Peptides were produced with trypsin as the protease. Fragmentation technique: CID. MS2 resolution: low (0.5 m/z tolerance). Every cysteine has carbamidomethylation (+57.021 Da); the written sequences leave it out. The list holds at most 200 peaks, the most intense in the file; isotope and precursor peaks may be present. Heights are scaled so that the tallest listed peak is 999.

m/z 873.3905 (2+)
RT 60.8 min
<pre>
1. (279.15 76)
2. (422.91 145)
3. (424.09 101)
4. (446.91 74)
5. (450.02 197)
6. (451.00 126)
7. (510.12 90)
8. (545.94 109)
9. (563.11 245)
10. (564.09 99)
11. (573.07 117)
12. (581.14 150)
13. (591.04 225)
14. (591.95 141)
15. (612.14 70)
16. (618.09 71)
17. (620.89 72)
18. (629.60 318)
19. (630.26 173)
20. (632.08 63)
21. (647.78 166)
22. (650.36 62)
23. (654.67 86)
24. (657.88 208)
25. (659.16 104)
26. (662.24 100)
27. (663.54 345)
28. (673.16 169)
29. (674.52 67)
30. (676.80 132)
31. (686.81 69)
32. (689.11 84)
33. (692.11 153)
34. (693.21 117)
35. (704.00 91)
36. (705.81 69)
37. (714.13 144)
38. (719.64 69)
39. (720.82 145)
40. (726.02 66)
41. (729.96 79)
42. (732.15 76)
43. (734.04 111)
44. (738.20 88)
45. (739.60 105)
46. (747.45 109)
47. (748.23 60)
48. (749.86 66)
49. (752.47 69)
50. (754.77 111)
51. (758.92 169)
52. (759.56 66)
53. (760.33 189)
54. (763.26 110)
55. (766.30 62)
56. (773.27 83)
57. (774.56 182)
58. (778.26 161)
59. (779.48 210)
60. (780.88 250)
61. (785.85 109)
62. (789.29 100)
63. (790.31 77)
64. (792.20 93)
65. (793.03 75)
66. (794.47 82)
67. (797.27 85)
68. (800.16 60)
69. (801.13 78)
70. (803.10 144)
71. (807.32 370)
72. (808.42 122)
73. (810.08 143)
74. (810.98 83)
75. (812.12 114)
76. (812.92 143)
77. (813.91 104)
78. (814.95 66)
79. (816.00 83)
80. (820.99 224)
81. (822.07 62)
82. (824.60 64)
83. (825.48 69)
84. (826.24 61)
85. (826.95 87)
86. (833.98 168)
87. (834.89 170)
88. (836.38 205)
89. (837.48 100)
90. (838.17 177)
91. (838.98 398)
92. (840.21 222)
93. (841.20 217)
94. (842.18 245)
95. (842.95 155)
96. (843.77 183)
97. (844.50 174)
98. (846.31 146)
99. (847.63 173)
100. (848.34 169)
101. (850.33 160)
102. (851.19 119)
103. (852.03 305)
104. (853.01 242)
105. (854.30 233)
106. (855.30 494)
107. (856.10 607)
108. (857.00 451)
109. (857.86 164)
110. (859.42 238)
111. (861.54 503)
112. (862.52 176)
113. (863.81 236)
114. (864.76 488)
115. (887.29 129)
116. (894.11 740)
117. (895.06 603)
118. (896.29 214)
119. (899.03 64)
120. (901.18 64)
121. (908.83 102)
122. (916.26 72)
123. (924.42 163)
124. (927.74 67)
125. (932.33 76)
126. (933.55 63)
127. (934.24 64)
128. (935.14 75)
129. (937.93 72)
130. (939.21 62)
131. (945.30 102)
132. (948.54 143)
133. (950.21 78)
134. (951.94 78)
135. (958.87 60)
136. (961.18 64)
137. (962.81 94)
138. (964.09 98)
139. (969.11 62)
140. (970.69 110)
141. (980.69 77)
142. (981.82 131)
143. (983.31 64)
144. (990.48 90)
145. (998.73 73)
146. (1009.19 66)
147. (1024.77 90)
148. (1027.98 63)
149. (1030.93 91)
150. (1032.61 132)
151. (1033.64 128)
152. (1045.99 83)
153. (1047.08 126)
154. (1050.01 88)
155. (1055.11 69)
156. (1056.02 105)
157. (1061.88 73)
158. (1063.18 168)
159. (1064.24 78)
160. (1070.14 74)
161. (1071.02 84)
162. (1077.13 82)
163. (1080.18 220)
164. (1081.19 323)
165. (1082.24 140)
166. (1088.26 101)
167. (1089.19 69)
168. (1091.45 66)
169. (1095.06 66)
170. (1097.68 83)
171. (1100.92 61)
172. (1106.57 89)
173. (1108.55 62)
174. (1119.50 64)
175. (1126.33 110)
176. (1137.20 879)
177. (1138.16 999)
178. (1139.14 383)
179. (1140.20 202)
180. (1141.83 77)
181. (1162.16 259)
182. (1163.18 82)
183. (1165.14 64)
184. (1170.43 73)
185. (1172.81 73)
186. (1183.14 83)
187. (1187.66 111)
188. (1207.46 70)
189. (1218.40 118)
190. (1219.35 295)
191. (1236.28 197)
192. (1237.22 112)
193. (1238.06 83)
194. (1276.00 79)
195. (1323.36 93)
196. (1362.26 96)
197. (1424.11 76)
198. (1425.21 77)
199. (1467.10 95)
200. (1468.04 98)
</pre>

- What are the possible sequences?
  YGSDSVGWSDEIQFR
Conf.: 99%

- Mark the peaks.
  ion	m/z
b4	422.91
y3	450.02
y4	563.11
y4 isotope	564.09
b6-H2O	591.04
y5	692.11
y6	807.32
y6 isotope	808.42
b8-H2O	833.98
b8	852.03
y7	894.11
b9	939.21
y8	1080.18
y9	1137.20
b11-H2O	1165.14
b11	1183.14
y10	1236.28
y10 isotope	1237.22
y11	1323.36

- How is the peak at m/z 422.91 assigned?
  The annotation at m/z 422.91 is b4, which stands for the first 4 residues (YGSD), charge 1+.